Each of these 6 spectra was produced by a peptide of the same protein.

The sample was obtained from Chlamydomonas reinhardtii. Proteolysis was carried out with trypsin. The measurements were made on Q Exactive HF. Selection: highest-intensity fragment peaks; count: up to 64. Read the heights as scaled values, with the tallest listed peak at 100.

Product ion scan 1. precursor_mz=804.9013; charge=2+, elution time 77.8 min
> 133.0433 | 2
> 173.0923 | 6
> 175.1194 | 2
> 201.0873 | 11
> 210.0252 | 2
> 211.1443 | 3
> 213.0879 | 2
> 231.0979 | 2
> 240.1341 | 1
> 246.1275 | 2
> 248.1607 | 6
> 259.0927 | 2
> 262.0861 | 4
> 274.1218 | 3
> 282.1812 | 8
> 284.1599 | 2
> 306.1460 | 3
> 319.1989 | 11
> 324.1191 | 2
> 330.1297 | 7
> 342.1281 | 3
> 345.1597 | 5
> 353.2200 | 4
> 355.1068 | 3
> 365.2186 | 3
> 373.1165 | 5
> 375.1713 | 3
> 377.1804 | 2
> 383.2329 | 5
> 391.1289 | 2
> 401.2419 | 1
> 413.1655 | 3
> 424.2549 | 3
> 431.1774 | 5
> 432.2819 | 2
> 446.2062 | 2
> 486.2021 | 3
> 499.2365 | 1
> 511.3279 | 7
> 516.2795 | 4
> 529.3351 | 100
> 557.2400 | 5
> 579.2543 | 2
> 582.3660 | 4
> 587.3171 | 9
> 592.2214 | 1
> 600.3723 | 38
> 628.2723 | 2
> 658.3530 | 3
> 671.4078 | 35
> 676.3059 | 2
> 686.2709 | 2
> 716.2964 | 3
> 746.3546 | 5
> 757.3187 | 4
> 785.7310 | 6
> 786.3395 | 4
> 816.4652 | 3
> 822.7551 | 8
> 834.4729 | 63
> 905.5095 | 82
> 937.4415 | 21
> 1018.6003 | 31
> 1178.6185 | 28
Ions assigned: 133.0433 immonium C(cam), 173.0923 a(2), 201.0873 b(2), 211.1443 internal PL, 213.0879 internal ET-H2O, 231.0979 internal ET, 240.1341 internal AAP, 246.1275 internal C[Carbamidomethyl]L-CO, 248.1607 y(2), 259.0927 internal EE, 262.0861 internal TC[Carbamidomethyl], 274.1218 internal C[Carbamidomethyl]L, 282.1812 internal APL, 306.1460 internal AYA, 319.1989 y(3), 330.1297 b(3), 345.1597 internal C[Carbamidomethyl]LA, 353.2200 internal AAPL, 373.1165 internal ETC[Carbamidomethyl]-H2O, 375.1713 internal TC[Carbamidomethyl]L, 377.1804 internal AYAA, 391.1289 internal ETC[Carbamidomethyl], 413.1655 b(4)-H2O, 431.1774 b(4), 432.2819 y(4), 446.2062 internal TC[Carbamidomethyl]LA, 511.3279 y(5)-H2O, 529.3351 y(5), 582.3660 y(6)-H2O, 600.3723 y(6), 671.4078 y(7), 757.3187 b(7)-H2O, 816.4652 y(8)-H2O, 834.4729 y(8), 905.5095 y(9), 1018.6003 y(10), 1178.6185 y(11)
Assignment: AEETC[Carbamidomethyl]LAYAAPLATK (confidence 0.99)

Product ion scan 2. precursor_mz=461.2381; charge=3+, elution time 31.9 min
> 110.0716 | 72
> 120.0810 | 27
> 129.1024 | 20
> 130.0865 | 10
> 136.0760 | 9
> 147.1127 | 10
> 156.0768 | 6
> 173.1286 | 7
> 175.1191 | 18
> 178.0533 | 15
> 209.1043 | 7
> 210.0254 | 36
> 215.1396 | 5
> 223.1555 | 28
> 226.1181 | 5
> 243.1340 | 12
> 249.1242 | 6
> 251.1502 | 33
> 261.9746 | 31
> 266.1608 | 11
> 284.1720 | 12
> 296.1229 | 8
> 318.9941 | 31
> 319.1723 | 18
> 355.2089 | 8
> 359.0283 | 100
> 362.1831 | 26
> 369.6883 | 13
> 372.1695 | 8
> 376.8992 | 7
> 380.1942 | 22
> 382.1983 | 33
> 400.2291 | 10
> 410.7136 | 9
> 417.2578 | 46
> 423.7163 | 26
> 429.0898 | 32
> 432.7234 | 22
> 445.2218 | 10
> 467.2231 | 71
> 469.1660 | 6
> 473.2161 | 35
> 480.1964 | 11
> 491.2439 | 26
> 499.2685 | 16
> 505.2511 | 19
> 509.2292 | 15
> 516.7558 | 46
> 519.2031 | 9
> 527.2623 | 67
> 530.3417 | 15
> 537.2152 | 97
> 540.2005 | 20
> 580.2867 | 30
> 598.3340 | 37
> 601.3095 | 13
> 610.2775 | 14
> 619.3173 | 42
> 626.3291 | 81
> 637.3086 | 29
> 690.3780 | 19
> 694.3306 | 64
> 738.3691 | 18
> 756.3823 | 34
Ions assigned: 110.0716 immonium H, 120.0810 immonium F, 129.1024 y(1)-H2O, 130.0865 y(1)-NH3, 136.0760 immonium Y, 147.1127 y(1), 223.1555 a(2), 251.1502 b(2), 266.1608 y(2)-H2O, 284.1720 y(2), 355.2089 y(3), 362.1831 b(3)-H2O, 369.6883 y(6)-H2O^2, 372.1695 internal YAH, 380.1942 b(3), 382.1983 b(6)^2, 423.7163 b(7)-H2O^2, 432.7234 b(7)^2, 473.2161 internal HTYA, 499.2685 a(4), 505.2511 b(8)-H2O^2, 527.2623 b(4), 598.3340 a(5), 601.3095 y(5)-H2O, 619.3173 y(5), 626.3291 b(5), 738.3691 y(6)-H2O, 756.3823 y(6)
Assignment: HLEFVHTYAHK (confidence 0.99)

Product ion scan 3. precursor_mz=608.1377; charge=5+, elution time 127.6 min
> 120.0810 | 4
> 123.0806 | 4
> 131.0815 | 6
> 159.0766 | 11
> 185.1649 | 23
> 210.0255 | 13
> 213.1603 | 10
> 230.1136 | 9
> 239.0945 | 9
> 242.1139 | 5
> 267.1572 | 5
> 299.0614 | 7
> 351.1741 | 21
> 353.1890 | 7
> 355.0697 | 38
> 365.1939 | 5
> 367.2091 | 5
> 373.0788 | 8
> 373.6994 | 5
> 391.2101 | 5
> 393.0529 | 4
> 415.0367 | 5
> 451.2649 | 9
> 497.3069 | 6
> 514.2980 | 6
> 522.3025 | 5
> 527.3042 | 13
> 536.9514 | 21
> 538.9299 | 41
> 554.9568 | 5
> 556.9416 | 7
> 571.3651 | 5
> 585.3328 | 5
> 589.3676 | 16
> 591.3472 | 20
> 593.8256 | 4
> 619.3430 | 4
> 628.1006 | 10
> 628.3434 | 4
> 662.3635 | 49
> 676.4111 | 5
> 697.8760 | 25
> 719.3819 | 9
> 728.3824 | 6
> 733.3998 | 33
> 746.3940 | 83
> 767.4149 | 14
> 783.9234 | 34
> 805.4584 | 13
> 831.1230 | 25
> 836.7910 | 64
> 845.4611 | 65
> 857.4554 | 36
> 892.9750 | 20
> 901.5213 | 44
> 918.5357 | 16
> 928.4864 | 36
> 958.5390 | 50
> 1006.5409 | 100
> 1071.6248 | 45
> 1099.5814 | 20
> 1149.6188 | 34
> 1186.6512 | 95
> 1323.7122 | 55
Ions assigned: 120.0810 immonium F, 131.0815 internal SA-CO, 159.0766 internal SA, 185.1649 a(2), 213.1603 b(2), 230.1136 internal SAA, 365.1939 y(6)-NH3^2, 373.6994 y(6)^2, 451.2649 y(3), 497.3069 internal PLTGK, 522.3025 y(4), 527.3042 y(9)-H2O^2, 591.3472 b(13)^2, 593.8256 y(10)^2, 619.3430 y(17)^3, 662.3635 y(11)^2, 697.8760 y(12)^2, 728.3824 y(6)-H2O, 733.3998 y(13)^2, 746.3940 y(6), 783.9234 y(14)^2, 836.7910 y(24)^3, 845.4611 y(7), 857.4554 y(15)^2, 892.9750 y(16)^2, 928.4864 y(17)^2, 958.5390 y(8), 1006.5409 y(19)^2, 1071.6248 y(9), 1149.6188 y(22)^2, 1186.6512 y(10), 1323.7122 y(11)
Assignment: VLSAASPLTGKGVAAFTAAHDLLVHSALYR (confidence 0.99)

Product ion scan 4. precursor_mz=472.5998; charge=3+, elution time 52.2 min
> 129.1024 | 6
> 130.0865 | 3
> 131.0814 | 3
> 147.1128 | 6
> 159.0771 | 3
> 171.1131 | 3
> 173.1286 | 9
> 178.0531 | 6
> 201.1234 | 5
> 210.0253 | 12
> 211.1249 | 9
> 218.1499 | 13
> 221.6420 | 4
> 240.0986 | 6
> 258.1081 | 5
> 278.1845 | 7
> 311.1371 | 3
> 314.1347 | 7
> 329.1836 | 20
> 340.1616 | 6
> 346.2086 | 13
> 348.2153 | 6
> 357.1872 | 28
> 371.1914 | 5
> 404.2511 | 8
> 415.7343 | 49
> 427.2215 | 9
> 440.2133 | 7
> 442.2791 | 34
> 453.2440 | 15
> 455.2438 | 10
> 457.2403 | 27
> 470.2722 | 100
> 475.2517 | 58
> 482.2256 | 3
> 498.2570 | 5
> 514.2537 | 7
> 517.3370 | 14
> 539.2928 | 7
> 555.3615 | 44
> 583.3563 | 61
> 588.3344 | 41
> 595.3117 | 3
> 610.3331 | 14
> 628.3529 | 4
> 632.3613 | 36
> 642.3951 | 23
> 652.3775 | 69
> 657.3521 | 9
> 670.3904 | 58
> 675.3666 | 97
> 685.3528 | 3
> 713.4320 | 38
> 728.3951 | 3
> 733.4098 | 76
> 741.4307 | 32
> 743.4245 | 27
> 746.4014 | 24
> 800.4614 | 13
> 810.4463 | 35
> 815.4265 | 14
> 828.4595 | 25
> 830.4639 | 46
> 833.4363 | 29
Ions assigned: 129.1024 y(1)-H2O, 130.0865 y(1)-NH3, 131.0814 internal SA-CO, 147.1128 y(1), 159.0771 internal SA, 201.1234 y(2)-NH3, 218.1499 y(2), 240.0986 internal EQ-H2O, 258.1081 internal EQ, 329.1836 y(3)-NH3, 340.1616 b(3)-NH3, 346.2086 y(3), 357.1872 b(3), 371.1914 internal LEQ, 442.2791 a(4), 453.2440 b(4)-NH3, 457.2403 y(4)-H2O, 470.2722 b(4), 475.2517 y(4), 555.3615 a(5), 583.3563 b(5), 588.3344 y(5), 642.3951 a(6), 652.3775 b(6)-H2O, 657.3521 y(6)-H2O, 670.3904 b(6), 675.3666 y(6), 713.4320 a(7), 728.3951 y(7)-H2O, 741.4307 b(7), 746.4014 y(7), 800.4614 a(8), 810.4463 b(8)-H2O, 815.4265 y(8)-H2O, 828.4595 b(8), 833.4363 y(8)
Assignment: ARELLSASLEQAK (confidence 0.99)
Another precursor seems to contribute: LPTDLSVAK (2+), giving 404.2511 y(4), 427.2215 b(4), 517.3370 y(5), 632.3613 y(6), 733.4098 y(7), 830.4639 y(8)

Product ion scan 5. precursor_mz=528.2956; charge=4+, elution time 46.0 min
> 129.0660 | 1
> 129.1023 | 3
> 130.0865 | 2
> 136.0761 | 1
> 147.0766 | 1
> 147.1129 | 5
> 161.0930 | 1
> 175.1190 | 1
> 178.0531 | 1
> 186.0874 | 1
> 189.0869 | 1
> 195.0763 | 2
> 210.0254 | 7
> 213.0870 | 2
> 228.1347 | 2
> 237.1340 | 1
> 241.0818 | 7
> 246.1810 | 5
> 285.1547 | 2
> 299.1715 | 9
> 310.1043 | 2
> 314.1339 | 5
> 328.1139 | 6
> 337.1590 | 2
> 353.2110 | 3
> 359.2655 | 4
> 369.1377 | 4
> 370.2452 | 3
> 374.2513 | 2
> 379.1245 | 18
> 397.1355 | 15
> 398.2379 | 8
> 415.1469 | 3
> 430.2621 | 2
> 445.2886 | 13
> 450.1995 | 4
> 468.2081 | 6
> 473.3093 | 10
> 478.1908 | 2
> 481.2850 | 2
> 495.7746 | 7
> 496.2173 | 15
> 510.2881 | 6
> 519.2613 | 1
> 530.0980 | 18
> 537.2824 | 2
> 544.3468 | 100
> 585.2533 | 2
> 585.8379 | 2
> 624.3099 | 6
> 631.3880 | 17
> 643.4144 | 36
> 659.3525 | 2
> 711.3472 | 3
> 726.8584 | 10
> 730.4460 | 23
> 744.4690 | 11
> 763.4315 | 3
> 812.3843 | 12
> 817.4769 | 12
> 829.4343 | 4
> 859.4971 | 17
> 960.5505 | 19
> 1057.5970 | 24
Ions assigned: 161.0930 a(2), 175.1190 y(1), 189.0869 b(2), 237.1340 internal HV, 314.1339 internal PTD, 337.1590 internal AQH, 370.2452 internal VAKA, 374.2513 y(3), 430.2621 internal TSKL, 445.2886 y(4), 585.8379 y(11)^2, 624.3099 b(6), 631.3880 y(6), 744.4690 y(7), 812.3843 b(8), 859.4971 y(8), 960.5505 y(9), 1057.5970 y(10)
Assignment: STAQHVTSKLPTDLSVAKAR (confidence 0.99)

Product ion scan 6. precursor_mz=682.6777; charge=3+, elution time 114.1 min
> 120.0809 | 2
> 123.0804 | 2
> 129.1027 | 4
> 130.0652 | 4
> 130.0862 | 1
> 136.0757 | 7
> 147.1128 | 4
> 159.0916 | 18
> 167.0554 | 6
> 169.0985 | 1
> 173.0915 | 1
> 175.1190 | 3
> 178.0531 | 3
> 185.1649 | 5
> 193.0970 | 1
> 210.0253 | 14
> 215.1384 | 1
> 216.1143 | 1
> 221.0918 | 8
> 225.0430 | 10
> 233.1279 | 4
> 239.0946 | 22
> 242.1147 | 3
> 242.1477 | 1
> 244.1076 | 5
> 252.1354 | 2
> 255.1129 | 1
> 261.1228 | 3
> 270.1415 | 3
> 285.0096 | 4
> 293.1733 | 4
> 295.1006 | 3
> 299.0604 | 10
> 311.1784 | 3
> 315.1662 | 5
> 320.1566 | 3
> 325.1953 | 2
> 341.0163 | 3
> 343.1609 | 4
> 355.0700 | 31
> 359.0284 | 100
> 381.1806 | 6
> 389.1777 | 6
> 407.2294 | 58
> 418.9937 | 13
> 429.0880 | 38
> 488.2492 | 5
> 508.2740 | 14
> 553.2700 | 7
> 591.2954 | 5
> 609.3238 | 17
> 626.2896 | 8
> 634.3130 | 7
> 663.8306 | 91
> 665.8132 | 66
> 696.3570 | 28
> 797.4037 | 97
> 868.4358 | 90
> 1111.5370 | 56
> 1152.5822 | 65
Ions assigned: 129.1027 y(1)-H2O, 130.0862 y(1)-NH3, 136.0757 immonium Y, 147.1128 y(1), 159.0916 immonium W, 173.0915 internal AT, 193.0970 a(2), 215.1384 internal TL, 216.1143 internal GW-CO, 221.0918 b(2), 233.1279 internal PY-CO, 244.1076 internal GW, 261.1228 internal PY, 315.1662 internal SVGA, 320.1566 b(3), 389.1777 b(4)-H2O, 407.2294 y(3), 488.2492 b(5)-H2O, 508.2740 y(4), 609.3238 y(5), 634.3130 b(7), 696.3570 y(6), 797.4037 y(7), 868.4358 y(8), 1111.5370 y(10)
Assignment: YGVSVGASTLGWATSTTPYK (confidence 0.99)

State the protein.
Uncharacterized protein (CHLRE_09g405500v5, A0A2K3DF70).

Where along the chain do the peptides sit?
HLEFVHTYAHK (11-21), AEETCLAYAAPLATK (51-65), STAQHVTSKLPTDLSVAKAR (119-138), ARELLSASLEQAK (137-149), VLSAASPLTGKGVAAFTAAHDLLVHSALYR (177-206), YGVSVGASTLGWATSTTPYK (207-226).

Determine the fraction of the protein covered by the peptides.
42%, that is 107 of 255 residues.